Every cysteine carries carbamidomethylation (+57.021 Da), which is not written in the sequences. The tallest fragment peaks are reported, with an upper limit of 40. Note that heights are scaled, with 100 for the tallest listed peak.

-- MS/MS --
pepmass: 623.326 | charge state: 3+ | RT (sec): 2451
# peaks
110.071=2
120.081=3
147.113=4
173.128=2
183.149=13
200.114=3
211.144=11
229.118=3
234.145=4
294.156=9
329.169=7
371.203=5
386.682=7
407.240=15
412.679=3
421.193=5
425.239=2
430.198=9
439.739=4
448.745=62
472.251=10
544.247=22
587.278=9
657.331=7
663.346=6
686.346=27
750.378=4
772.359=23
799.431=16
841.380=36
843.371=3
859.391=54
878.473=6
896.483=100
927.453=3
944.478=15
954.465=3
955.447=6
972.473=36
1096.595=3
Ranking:
#1 [Carbamyl]-RETNLDSLPLVDTHSK: 99%
Modified residues: carbamylation on the N-terminus
Chemical formula: C78H130N24O29
Calculated monoisotopic mass: 1866.9436 Da
Backbone bonds with an ion: 13 of 15
Source protein: Vimentin (VIM, P08670)
Residues: 424-439
Organism: Homo sapiens
Observed mass: 1866.956 Da
Order not fixed by the main ion series: E2-N4
Peak identities:
* 896.48 = y8
* 448.75 = y8++
* 859.39 = b7
* 972.47 = b8
* 841.38 = b7-H2O
* 686.35 = y6
* 772.36 = b6
* 544.25 = b4
* 799.43 = y7
* 944.48 = a8
* 183.15 = int. LP-CO
* 211.14 = int. LP
* 472.25 = y4
* 587.28 = y5
* 657.33 = b5
* 386.68 = b6++
* 329.17 = b5++
* 878.47 = y8-H2O
* 955.45 = b8-NH3
* 663.35 = int. PLVDTH
* 371.20 = y3
* 421.19 = b7-H2O++
* 234.15 = y2
* 147.11 = y1
* 439.74 = y8-H2O++
* 1096.60 = y10
* 954.47 = b8-H2O
* 229.12 = int. LD
* 200.11 = b1
* 110.07 = immonium H
* 425.24 = int. PLVD

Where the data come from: Species of origin: Homo sapiens. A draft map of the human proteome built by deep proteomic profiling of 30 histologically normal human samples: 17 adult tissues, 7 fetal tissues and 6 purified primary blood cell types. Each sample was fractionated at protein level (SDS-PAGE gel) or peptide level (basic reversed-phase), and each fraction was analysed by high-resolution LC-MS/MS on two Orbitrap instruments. Conditions of this sample: clinical group: histologically normal; time: adult; material: lung; extract: basic reversed-phase peptide fractionation; method: basic reversed-phase fractionation, LTQ Orbitrap Velos; fraction: 07. Spectra were acquired by HCD fragmentation.